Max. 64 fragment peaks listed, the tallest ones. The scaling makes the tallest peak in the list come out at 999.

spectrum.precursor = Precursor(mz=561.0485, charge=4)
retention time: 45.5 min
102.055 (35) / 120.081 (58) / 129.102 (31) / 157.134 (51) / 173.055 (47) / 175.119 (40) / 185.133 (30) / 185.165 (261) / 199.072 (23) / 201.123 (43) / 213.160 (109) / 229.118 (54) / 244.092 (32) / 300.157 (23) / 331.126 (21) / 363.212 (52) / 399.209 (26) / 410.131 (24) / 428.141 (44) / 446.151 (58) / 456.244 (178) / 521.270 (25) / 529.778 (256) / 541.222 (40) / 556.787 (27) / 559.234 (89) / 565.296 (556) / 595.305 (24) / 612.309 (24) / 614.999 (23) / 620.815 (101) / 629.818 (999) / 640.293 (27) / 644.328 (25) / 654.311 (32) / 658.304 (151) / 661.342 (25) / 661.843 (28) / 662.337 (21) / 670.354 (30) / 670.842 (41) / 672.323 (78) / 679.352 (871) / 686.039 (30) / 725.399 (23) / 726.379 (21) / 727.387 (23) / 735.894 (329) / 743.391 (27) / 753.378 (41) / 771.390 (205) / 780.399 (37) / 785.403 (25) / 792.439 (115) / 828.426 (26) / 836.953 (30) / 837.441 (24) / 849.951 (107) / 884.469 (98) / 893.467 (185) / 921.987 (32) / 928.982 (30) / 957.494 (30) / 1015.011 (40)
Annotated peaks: 175.119 = y1; 399.209 = y3; 363.212 = y6²⁺; 529.778 = y9²⁺; 565.296 = y10²⁺; 629.818 = y11²⁺; 679.352 = y12²⁺; 735.894 = y13²⁺; 792.439 = y14²⁺; 849.951 = y15²⁺; 893.467 = y16²⁺; 928.982 = y17²⁺; 957.494 = y18²⁺; 1015.011 = y19²⁺; 213.160 = b2; 456.244 = b5; 658.304 = b7; 771.390 = b8; 884.469 = b9; 921.987 = b18²⁺; 595.305 = y5-NH3; 837.441 = y7-NH3; 521.270 = y9-NH3²⁺; 620.815 = y11-H2O²⁺; 670.842 = y12-NH3²⁺; 727.387 = y13-NH3²⁺; 640.293 = b7-H2O; 753.378 = b8-H2O; 185.165 = a2; 743.391 = a8; 556.787 = prec-NH3⁴⁺; 173.055 = internal N[Deamidated]G; 201.123 = internal LN[Deamidated]-CO; 229.118 = internal LN[Deamidated]; 244.092 = internal N[Deamidated]GA; 300.157 = internal VEA; 331.126 = internal N[Deamidated]GAS; 102.055 = imm(E); 120.081 = imm(F)
Best hit: VLN[Deamidated]GASDLLVEAFGEIGRHSR
Confidence: 98%
Mods: deamidation on N3
Formula: C97H157N29O32
Monoisotopic mass: 2240.1549 Da
Intensity explained: 86%
Cleavages seen: 14 of 20
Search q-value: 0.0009
Protein's organism: Akkermansia muciniphila
Stretches of unproven order: V1-L2, F13-E15, I16-R18, H19-S20

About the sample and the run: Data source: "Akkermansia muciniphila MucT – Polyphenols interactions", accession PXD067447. Organism: Akkermansia muciniphila ATCC BAA-835. Experimental condition: strain: MucT (ATCC BAA-835); material: cells; medium: basal medium; treatment: vehicle control; time: 21 h. Peptides were generated by digestion with trypsin. Spectra from Orbitrap Exploris 480, fragmentation method HCD.